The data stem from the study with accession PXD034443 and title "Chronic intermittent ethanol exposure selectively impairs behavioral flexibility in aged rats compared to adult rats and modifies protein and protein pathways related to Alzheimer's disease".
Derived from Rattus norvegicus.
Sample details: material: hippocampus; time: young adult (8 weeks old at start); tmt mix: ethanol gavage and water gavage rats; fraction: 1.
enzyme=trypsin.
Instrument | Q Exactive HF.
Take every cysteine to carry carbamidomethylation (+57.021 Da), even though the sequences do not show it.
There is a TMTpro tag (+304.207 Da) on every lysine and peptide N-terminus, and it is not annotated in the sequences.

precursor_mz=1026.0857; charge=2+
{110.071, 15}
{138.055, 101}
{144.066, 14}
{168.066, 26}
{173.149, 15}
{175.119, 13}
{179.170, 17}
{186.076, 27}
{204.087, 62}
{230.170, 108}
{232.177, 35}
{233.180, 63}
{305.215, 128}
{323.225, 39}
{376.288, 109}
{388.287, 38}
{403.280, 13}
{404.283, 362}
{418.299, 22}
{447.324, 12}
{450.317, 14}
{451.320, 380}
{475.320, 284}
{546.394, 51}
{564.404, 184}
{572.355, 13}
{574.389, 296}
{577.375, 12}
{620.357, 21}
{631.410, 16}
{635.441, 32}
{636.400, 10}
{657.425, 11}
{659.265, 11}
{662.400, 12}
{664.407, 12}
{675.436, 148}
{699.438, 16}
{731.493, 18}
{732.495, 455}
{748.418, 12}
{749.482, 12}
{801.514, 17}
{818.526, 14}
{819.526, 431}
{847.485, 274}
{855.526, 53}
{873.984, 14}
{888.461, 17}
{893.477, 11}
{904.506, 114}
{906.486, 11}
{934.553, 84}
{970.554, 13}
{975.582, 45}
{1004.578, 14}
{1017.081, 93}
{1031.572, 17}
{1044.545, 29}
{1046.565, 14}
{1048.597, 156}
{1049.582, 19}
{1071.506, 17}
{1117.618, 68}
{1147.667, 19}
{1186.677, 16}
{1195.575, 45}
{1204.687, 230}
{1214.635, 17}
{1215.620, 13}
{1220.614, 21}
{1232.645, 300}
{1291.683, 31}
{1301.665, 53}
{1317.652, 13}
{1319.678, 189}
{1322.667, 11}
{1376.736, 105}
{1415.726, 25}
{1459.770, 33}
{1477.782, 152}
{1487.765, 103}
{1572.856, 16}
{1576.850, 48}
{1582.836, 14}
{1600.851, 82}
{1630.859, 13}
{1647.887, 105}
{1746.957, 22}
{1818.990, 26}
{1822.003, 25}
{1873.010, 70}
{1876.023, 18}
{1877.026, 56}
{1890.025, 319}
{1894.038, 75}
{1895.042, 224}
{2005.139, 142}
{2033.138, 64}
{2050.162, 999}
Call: VAVTGDGVNDSPALK
Est. probability: 0.99
Modifications: only the fixed ones
Elemental formula: C77[13C]14H153N19[15N]4O29
Precursor mass error: +0.6 ppm
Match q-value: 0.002
Precursor neutral mass: 2050.157 Da
Termini: one end was not made by the enzyme
Order not shown by the fragments: G5-D6
Explained peaks: 305.215 cleaved tag | 376.288 a_1 | 404.283 b_1 | 447.324 a_2 | 451.320 y_1 | 475.320 b_2 | 546.394 a_3 | 564.404 y_2 | 574.389 b_3 | 635.441 y_3 | 657.425 b_4-H2O | 675.436 b_4 | 732.495 y_4 | 801.514 y_5-H2O | 819.526 y_5 | 847.485 b_6 | 904.506 b_7 | 934.553 y_6 | 1017.081 prec-H2O^2 | 1031.572 y_7-NH3 | 1048.597 y_7 | 1117.618 b_9 | 1147.667 y_8 | 1186.677 y_9-H2O | 1204.687 y_9 | 1214.635 b_10-H2O | 1215.620 b_10-NH3 | 1232.645 b_10 | 1291.683 a_11 | 1301.665 b_11-H2O | 1319.678 b_11 | 1376.736 y_11 | 1459.770 y_12-H2O | 1477.782 y_12 | 1487.765 b_13 | 1572.856 a_14 | 1576.850 y_13 | 1582.836 b_14-H2O | 1600.851 b_14 | 1630.859 y_14-NH3 | 1647.887 y_14